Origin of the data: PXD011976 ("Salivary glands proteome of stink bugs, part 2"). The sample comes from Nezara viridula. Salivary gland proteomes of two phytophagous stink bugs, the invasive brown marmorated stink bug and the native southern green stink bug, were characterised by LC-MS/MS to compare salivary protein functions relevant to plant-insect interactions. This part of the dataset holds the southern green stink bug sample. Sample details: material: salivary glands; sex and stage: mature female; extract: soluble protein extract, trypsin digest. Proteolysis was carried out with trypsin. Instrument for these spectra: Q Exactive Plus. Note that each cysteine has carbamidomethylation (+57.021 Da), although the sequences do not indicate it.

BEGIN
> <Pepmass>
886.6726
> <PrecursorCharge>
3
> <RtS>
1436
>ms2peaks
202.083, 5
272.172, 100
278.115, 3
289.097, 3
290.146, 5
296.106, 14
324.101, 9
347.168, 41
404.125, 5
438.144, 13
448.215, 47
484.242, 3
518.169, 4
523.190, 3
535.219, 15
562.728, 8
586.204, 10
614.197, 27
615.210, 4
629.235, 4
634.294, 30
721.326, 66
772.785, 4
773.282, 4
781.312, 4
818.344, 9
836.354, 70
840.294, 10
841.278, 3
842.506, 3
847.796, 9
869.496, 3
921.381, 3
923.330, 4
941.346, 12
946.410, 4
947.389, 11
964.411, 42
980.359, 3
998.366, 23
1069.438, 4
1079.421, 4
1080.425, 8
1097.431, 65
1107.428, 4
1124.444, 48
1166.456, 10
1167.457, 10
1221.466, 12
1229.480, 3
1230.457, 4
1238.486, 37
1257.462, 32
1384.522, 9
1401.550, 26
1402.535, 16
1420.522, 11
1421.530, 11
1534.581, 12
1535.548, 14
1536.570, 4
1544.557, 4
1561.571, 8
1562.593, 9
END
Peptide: SNDCHPETGVCYNCQDSWTGDR - 99%
Monoisotopic mass: 2656.9965 Da
Error: -0.2 ppm
Bonds covered: 17 of 21
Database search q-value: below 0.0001
Protein match: Basement membrane-specific heparan sulfate proteoglycan core protein (NEZAVI_LOCUS5247, A0A9P0EID5)
Location: 1711-1732
Organism: Nezara viridula
Precursor neutral mass: 2656.996 Da
Annotation: 290.146 (y2), 347.168 (y3), 448.215 (y4), 634.294 (y5), 721.326 (y6), 836.354 (y7), 964.411 (y8), 1124.444 (y9), 562.728 (y9^2), 1238.486 (y10), 1401.550 (y11), 1561.571 (y12), 781.312 (y19^3), 202.083 (b2), 614.197 (b5), 840.294 (b7), 941.346 (b8), 998.366 (b9), 1097.431 (b10), 1257.462 (b11), 629.235 (b11^2), 1420.522 (b12), 1534.581 (b13), 847.796 (b14^2), 818.344 (y7-18), 946.410 (y8-18), 947.389 (y8-17), 1221.466 (y10-17), 1384.522 (y11-17), 1544.557 (y12-17), 772.785 (y12-17^2), 923.330 (b8-18), 980.359 (b9-18), 1079.421 (b10-18), 586.204 (a5), 1069.438 (a10), 278.115 (int. YN), 289.097 (int. CQ), 296.106 (int. CY-28), 324.101 (int. CY), 404.125 (int. CQD), 438.144 (int. CYN), 484.242 (int. PETGV), 518.169 (int. NCQD), 773.282 (y12-17^2+i), 1421.530 (b12+i)